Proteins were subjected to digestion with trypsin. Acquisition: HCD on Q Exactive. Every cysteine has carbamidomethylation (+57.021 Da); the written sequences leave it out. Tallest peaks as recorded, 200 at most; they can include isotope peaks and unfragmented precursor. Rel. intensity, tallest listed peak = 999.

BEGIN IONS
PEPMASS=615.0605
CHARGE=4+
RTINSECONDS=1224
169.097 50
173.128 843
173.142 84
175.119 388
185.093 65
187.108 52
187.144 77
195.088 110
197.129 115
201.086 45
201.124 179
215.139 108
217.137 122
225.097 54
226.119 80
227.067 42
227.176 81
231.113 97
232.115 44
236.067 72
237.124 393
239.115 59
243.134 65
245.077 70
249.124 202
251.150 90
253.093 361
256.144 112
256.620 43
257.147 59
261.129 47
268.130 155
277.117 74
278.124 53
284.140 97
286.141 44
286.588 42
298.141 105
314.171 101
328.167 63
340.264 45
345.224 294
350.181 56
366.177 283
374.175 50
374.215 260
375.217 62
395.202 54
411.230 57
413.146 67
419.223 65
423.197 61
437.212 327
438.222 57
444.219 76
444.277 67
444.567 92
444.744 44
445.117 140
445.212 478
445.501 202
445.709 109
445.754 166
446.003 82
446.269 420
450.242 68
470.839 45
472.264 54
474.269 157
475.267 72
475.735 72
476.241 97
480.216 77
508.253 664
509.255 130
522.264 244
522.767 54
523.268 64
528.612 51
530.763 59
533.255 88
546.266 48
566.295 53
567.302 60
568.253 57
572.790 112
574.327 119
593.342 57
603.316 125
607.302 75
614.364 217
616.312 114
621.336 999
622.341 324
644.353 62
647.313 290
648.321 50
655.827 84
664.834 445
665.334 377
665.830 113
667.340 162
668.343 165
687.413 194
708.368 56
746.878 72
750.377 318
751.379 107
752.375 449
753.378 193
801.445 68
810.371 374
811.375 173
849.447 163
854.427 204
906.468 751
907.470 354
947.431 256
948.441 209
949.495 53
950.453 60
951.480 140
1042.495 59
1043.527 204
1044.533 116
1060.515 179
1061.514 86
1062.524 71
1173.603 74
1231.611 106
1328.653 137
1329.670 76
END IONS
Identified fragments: 175.119 -> y1 | 185.093 -> internal PS | 187.144 -> internal IT-CO | 195.088 -> internal HG | 197.129 -> internal IT-H2O | 215.139 -> internal IT | 225.097 -> a2 | 239.115 -> internal TH | 249.124 -> internal FE-CO | 251.150 -> internal HL | 253.093 -> b2 | 268.130 -> internal PST-H2O | 277.117 -> internal FE | 286.141 -> internal PST | 345.224 -> y3 | 366.177 -> b3 | 395.202 -> internal THGV | 423.197 -> internal PSTH | 437.212 -> b4 | 474.269 -> y4 | 480.216 -> internal PSTHG | 508.253 -> b5 | 509.255 -> b5 M+1 | 522.264 -> y9²⁺ | 522.767 -> y9²⁺ M+1 | 523.268 -> y9²⁺ M+2 | 572.790 -> y10²⁺ | 593.342 -> a6 | 603.316 -> y5 | 607.302 -> y11-H2O²⁺ | 621.336 -> b6 | 622.341 -> b6 M+1 | 655.827 -> y12-H2O²⁺ | 664.834 -> y12²⁺ | 665.334 -> y12²⁺ M+1 | 665.830 -> y12²⁺ M+2 | 750.377 -> y6 | 751.379 -> y6 M+1 | 752.375 -> b7 | 753.378 -> b7 M+1 | 849.447 -> y7 | 854.427 -> b16²⁺ | 906.468 -> y8 | 907.470 -> y8 M+1 | 1043.527 -> y9 | 1044.533 -> y9 M+1 | 1231.611 -> y11 | 1328.653 -> y12
Rank 1: DHLAALMITYPSTHGVFEEGIR [99%]
Modifications: none | Chemical formula: C110H169N29O33S | Matched intensity: 51% | Cleavages seen: 17 of 21 | Precursor neutral mass: 2456.213 Da | Order not shown by the fragments: D1-H2, I8-Y10, G20-I21